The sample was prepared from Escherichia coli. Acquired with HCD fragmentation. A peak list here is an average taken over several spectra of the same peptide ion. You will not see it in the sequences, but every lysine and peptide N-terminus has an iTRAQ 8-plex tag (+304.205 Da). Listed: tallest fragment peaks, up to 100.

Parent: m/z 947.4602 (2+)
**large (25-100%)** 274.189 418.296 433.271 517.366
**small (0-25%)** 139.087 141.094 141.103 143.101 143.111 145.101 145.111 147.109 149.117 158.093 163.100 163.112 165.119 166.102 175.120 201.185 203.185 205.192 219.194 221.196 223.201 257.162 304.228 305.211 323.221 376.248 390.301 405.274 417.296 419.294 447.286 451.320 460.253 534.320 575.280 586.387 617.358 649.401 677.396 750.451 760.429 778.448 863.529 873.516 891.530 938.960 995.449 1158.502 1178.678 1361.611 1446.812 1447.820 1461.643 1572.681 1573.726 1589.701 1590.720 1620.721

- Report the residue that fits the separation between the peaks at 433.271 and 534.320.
  The residue mass of threonine (T) is 101.048, which matches the gap of 101.049.

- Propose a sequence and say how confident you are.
    QTTTYGFSEDADVR (0.99)

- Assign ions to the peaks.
  y1-NH3 at 158.09; y1 at 175.12; y2-NH3 at 257.16; y2 at 274.19; cleaved tag at 305.21; a1 at 405.27; b1 at 433.27; y4 at 460.25; b2 at 534.32; y5 at 575.28; b3-H2O at 617.36; precursor-NH3²⁺ at 938.96; y9 at 995.45; y10 at 1158.50; y13 at 1461.64; b12 at 1620.72

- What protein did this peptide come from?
  UDP-N-acetylmuramate--L-alanine ligase (murC, P17952), residues 246 to 259.

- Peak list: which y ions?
  y1, y2, y4, y5, y9, y10 and y13.

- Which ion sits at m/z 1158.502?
  The peak at m/z 1158.502 is assigned to y10, which represents the last 10 residues (YGFSEDADVR), charge 1+.